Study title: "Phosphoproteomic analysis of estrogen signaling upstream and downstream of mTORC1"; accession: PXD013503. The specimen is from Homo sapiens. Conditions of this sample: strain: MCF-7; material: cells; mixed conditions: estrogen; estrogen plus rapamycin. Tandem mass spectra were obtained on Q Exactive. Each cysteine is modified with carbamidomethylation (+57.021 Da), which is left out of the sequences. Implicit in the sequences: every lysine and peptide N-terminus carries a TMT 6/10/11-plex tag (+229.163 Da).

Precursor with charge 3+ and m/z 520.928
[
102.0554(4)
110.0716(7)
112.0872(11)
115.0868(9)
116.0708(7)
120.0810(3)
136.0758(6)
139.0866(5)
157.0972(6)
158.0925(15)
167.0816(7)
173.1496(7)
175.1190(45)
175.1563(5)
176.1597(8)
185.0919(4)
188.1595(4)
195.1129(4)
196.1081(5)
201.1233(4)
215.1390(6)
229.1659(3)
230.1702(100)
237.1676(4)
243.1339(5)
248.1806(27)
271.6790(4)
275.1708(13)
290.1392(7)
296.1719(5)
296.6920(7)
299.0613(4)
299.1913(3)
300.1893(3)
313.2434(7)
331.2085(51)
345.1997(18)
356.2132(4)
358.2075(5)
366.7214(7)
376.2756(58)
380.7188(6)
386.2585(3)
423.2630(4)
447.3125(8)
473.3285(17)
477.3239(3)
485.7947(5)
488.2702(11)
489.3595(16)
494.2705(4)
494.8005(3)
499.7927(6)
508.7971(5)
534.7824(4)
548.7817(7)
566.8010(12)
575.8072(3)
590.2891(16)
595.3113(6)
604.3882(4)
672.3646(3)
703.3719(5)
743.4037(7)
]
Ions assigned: 175.1190 is y1; 331.2085 is y3; 590.2891 is y6; 703.3719 is y7; 275.1708 is b2++; 158.0925 is y1-NH3; 345.1997 is b4-H3PO4++; 380.7188 is b5-H3PO4++; 566.8010 is b9-H3PO4++; 595.3113 is b10-H3PO4++; 488.2702 is parent-H3PO4+++; 112.0872 is immonium R-NH3; 136.0758 is immonium Y; 230.1702 is cleaved tag
Proposed sequence: YRAS[Phospho]ALGSDGVR [99%]
Mods: phosphorylation on S4 | Molecular formula: C60[13C]4H107N19[15N]O23P | Calculated mass: 1559.7660 Da | Intensity explained: 47% | Bonds covered: 5 of 11 | Order not fixed by the main ion series: Y1-R2, A3-A5, G7-D9, G10-V11